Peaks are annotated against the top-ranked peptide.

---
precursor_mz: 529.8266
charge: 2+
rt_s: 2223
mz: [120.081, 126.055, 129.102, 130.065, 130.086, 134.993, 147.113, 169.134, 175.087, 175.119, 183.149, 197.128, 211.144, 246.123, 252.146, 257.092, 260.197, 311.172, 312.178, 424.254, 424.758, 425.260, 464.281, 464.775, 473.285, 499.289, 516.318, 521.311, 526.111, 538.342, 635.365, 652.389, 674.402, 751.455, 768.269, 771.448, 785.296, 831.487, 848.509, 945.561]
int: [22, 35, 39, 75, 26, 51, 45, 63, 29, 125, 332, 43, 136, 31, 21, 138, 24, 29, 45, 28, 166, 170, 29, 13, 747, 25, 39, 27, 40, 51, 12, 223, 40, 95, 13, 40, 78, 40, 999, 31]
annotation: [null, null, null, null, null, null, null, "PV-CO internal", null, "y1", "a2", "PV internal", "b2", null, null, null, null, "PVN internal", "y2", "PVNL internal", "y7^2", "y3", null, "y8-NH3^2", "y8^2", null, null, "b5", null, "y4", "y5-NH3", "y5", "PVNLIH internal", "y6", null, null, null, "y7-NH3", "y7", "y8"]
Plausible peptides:
1. LPPVNLIHR (near certain, 99%)
Molecular formula: C49H83N15O11
Matched intensity: 81%
From protein: Developmental pluripotency-associated protein 4 (DPPA4, Q7L190)
Position in protein: 88-96
Order not fixed by the main ion series: none

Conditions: Species sampled: Homo sapiens. Protease: trypsin. Which fragmentation method? HCD.